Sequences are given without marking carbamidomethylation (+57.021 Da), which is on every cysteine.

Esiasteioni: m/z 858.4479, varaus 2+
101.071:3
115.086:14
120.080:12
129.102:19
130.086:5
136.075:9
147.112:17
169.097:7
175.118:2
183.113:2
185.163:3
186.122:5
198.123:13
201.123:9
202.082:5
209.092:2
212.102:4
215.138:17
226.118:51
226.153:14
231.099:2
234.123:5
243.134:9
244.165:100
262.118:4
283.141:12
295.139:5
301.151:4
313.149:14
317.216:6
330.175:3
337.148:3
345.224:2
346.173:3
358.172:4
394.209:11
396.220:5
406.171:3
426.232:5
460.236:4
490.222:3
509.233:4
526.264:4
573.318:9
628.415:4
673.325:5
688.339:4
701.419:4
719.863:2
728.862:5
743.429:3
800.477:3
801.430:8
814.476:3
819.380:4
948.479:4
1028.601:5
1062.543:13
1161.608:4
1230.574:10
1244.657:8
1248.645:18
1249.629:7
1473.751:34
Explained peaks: none made
Peptide: unknown
Measured neutral mass: 1714.881 Da

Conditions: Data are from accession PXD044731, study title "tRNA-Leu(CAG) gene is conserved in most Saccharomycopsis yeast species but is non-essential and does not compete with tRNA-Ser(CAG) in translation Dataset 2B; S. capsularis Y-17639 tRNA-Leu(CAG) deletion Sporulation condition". This sample is of Saccharomycopsis capsularis origin. Conditions of this sample: strain: NRRL Y-17639; genotype: tRNA-Leu(CAG) deletion; material: cells; treatment: sporulation condition; medium: YM agar; time: 24 days at 25 °C. Proteins were proteolysed with trypsin. Instrument for these spectra: Q Exactive. Charge deconvolution was applied to those fragments whose charge was readable.